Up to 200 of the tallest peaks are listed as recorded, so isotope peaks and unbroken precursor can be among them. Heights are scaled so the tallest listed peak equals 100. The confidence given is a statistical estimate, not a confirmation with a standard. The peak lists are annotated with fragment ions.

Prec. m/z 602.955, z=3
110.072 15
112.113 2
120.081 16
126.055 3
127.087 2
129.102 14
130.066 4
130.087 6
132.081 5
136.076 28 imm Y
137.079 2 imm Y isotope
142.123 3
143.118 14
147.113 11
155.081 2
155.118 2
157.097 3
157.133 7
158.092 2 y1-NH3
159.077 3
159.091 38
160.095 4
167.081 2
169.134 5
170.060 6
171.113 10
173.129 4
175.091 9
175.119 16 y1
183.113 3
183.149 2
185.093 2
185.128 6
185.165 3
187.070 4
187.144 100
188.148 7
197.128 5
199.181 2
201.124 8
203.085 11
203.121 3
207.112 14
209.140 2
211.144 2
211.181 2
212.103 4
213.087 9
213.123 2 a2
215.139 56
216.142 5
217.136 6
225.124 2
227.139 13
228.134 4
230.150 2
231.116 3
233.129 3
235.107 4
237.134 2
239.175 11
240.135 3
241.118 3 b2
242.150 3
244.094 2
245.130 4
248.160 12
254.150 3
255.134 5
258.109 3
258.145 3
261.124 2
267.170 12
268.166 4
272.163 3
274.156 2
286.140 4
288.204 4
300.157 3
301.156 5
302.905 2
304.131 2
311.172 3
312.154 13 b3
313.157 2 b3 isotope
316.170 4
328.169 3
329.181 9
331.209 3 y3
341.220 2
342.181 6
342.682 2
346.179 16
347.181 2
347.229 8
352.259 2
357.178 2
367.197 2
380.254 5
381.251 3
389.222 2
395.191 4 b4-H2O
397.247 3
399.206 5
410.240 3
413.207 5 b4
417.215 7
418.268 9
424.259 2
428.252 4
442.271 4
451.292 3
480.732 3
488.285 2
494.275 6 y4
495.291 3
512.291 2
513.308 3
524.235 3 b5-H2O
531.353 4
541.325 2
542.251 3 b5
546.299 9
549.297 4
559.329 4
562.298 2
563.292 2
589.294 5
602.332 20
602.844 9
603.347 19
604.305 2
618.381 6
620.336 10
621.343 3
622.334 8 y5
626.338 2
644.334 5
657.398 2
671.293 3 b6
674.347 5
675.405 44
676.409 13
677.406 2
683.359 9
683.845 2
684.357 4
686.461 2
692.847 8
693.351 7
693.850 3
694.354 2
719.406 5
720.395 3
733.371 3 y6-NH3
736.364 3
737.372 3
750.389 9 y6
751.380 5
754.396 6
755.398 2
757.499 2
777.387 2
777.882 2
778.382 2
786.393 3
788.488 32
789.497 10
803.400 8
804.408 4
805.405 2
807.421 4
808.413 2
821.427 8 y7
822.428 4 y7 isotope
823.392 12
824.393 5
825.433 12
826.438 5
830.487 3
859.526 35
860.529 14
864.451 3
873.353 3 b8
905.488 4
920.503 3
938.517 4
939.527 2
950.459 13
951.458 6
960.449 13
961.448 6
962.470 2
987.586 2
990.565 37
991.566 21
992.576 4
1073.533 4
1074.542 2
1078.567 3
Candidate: (+26)-VDATEESDLAQQYGVR (40%) or other (60%)

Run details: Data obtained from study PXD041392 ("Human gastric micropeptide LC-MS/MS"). The sample is from Homo sapiens. The digestion used trypsin. Instrument used: Orbitrap Fusion Lumos. Fragmentation used: HCD.